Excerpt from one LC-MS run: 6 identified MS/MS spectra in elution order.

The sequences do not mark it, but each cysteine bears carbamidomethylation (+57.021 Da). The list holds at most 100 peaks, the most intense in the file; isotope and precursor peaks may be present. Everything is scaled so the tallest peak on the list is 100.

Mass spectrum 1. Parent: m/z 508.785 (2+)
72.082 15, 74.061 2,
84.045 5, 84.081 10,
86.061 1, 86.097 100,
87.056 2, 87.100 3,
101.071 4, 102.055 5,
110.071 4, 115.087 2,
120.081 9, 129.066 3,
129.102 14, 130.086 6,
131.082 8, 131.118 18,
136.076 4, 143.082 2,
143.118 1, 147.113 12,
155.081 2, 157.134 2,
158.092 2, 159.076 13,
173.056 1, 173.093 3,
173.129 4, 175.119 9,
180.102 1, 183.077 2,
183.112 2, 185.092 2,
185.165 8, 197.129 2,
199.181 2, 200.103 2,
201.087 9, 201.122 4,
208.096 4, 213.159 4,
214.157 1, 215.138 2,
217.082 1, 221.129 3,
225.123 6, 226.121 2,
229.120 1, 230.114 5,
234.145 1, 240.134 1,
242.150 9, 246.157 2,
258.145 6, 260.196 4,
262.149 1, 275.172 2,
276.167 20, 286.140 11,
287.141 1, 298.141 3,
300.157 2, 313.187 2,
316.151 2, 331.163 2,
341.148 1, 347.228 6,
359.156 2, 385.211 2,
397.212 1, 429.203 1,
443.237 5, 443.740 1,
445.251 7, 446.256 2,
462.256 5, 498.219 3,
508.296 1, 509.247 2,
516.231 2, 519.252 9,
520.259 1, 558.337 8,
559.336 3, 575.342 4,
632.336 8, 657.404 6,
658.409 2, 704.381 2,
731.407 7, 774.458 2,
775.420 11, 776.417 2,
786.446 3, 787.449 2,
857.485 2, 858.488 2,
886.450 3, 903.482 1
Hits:
* LQAEIDSIK: 0.99
Labelled peaks:
84.045 → imm E-H2O
84.081 → imm K-NH3
86.097 → imm L/I
87.100 → imm L/I isotope
101.071 → imm Q
102.055 → imm E
129.102 → y1-H2O+
130.086 → y1-NH3+
147.113 → y1+
214.157 → a2+
225.123 → b2-NH3+
242.150 → b2+
260.196 → y2+
298.141 → internal IDS-H2O
313.187 → b3+
316.151 → internal IDS
347.228 → y3+
443.237 → y8-H2O++
443.740 → y8-H2O++ isotope
462.256 → y4+
575.342 → y5+
704.381 → y6+
775.420 → y7+
776.417 → y7+ isotope
886.450 → y8-NH3+
903.482 → y8+

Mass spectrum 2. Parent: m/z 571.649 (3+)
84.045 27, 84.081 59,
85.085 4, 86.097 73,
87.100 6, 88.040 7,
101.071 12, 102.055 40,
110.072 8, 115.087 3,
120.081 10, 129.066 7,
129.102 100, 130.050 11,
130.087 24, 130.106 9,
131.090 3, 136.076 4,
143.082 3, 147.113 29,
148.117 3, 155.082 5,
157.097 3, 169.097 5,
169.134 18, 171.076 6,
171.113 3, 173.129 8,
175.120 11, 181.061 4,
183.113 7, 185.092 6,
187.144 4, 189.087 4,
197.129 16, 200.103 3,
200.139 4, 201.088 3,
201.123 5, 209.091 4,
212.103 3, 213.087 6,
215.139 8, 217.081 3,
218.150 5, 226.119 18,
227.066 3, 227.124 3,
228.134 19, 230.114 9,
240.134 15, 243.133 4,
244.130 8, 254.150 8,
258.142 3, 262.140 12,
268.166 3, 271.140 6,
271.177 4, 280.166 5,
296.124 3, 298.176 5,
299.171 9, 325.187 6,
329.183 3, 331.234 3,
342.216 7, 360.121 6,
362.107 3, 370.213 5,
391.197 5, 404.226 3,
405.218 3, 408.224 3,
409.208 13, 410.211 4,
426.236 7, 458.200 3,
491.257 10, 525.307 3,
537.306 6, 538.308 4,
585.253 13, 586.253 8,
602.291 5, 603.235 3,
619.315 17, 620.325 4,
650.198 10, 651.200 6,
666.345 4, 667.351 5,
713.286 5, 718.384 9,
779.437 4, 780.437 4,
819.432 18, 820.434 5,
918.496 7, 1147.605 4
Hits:
* AGVAAPVTQVTVQSTQR: 0.99
Labelled peaks:
84.045 → imm Q-NH3
101.071 → a2+
129.066 → b2+
175.120 → y1+
200.139 → a3+
228.134 → b3+
271.177 → a4+
299.171 → b4+
342.216 → a5+
370.213 → b5+
404.226 → y3+
491.257 → y4+
602.291 → y5-NH3+
619.315 → y5+
718.384 → y6+
819.432 → y7+
820.434 → y7+ isotope
918.496 → y8+
1147.605 → y10+

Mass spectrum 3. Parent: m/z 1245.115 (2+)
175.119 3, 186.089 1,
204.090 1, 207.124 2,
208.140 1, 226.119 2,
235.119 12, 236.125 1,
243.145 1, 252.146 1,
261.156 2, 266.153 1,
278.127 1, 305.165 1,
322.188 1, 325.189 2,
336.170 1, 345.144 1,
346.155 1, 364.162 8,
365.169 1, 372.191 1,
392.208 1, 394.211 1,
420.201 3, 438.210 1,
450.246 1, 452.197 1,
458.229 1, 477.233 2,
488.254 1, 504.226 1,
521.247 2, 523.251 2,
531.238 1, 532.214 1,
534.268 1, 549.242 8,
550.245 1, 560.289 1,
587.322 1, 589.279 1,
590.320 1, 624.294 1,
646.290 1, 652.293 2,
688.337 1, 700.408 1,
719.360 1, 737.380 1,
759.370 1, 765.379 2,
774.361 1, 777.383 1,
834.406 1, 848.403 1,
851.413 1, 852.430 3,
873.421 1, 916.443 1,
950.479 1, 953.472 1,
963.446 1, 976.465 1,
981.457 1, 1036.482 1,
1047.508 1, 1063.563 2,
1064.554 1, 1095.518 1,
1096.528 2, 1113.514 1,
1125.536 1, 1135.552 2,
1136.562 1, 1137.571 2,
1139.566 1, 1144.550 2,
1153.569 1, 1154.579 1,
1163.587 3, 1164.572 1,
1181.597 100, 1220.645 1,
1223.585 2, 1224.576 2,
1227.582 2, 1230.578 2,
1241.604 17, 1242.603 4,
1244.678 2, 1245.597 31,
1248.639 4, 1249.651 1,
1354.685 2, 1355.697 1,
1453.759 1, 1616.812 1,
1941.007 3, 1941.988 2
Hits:
* GQPHEPQVYVLPPAQEELSENK: 0.90
Labelled peaks:
186.089 → b2+
243.145 → y2-H2O+
261.156 → y2+
325.189 → internal PQV
364.162 → internal PHE
365.169 → internal PHE isotope
372.191 → y3-H2O+
392.208 → a4+
394.211 → internal PPAQ
420.201 → b4+
477.233 → y4+
488.254 → internal PQVY
521.247 → a5+
523.251 → internal PPAQE
531.238 → b5-H2O+
532.214 → b5-NH3+
549.242 → b5+
550.245 → b5+ isotope
587.322 → internal PQVYV
590.320 → y5+
646.290 → b6+
652.293 → internal PPAQEE
700.408 → internal PQVYVL
719.360 → y6+
774.361 → b7+
848.403 → y7+
873.421 → b8+
950.479 → b17++
976.465 → y8+
1036.482 → b9+
1047.508 → y9+
1135.552 → b10+
1136.562 → b10+ isotope
1144.550 → y10+
1220.645 → a11+
1223.585 → y11-H2O+
1224.576 → y11-NH3+
1241.604 → y11+
1242.603 → y11+ isotope
1248.639 → b11+
1249.651 → b11+ isotope
1354.685 → y12+
1355.697 → y12+ isotope
1453.759 → y13+
1616.812 → y14+
1941.007 → y17+

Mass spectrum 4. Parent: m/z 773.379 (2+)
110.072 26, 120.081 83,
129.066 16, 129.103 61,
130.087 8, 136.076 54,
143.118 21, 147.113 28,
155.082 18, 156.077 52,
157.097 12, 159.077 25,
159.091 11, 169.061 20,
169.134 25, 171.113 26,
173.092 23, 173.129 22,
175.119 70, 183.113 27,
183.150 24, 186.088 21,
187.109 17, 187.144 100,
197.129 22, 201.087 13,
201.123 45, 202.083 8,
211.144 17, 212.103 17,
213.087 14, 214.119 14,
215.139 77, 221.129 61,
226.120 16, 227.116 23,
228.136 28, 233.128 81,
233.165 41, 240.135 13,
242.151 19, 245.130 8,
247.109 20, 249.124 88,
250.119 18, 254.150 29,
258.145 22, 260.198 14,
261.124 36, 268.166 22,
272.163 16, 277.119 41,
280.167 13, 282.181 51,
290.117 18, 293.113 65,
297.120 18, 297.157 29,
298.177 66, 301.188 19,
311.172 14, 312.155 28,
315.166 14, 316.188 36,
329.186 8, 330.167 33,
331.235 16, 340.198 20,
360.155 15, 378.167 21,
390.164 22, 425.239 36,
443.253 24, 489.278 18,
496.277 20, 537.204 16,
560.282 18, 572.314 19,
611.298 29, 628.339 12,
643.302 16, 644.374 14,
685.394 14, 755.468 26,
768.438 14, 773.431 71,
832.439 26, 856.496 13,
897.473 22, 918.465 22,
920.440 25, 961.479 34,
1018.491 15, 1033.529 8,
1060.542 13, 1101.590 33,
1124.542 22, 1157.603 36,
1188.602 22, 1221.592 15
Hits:
* IFPYEM[Oxidation]LM[Oxidation]VTNR: 0.90
Labelled peaks:
120.081 → imm F
136.076 → imm Y
175.119 → y1+
233.165 → a2+
340.198 → b3-H2O+
489.278 → y4+
572.314 → y5-CH4SO+
611.298 → y10-CH4SO++
643.302 → y10++
685.394 → y6-CH4SO+
832.439 → y7-CH4SO+
961.479 → y8-CH4SO+
1124.542 → y9-CH4SO+
1221.592 → y10-CH4SO+

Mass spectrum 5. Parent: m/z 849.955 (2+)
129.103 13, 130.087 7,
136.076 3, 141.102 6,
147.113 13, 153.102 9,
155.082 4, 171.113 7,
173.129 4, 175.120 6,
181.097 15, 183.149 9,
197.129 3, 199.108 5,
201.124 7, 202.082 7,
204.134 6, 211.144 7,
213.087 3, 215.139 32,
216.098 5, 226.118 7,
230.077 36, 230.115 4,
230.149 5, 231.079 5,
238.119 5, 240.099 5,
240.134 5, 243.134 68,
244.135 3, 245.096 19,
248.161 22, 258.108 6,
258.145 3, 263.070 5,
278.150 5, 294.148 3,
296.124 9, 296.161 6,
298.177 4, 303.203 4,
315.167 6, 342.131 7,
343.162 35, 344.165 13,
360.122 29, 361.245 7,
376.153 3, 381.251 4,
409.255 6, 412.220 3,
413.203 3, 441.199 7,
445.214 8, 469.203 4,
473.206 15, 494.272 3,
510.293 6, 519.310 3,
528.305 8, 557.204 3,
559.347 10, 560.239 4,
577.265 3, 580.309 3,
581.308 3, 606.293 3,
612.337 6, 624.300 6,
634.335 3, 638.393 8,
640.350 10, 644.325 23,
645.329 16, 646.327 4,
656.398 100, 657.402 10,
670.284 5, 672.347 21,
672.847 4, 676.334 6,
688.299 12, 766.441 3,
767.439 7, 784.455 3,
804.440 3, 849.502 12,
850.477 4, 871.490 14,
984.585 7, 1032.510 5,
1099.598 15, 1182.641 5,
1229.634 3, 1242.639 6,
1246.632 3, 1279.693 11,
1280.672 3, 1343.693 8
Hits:
* LSLPQNEIVADGTLTK: 0.90
Labelled peaks:
129.103 → y1-H2O+
130.087 → y1-NH3+
147.113 → y1+
173.129 → a2+
201.124 → b2+
230.149 → y2-H2O+
248.161 → y2+
361.245 → y3+
519.310 → y5+
634.335 → y6+
804.440 → y8+

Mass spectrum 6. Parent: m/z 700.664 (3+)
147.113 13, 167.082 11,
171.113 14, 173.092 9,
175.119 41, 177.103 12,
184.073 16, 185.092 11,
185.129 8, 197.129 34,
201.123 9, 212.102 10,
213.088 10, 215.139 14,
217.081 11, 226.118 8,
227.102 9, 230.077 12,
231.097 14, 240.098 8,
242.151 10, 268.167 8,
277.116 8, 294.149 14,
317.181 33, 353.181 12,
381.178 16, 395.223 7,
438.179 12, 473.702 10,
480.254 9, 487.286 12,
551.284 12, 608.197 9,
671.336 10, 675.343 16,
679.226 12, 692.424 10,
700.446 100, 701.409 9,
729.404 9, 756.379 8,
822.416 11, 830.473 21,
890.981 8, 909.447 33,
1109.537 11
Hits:
* SEM[Oxidation]EDALTAITEELAVSM[Oxidation]K: 0.90
Labelled peaks:
147.113 → y1+
217.081 → b2+
277.116 → y2-NH3+
294.149 → y2+
317.181 → y3-CH4SO+
381.178 → y3+
480.254 → y4+
487.286 → y5-CH4SO+
551.284 → y5+
608.197 → b5+
679.226 → b6+

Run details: The sample was obtained from Felis catus. Sample details: material: brain tissue; health: healthy. Digestion of the proteins employed trypsin. MS2 spectra: HCD, acquired on Q Exactive HF.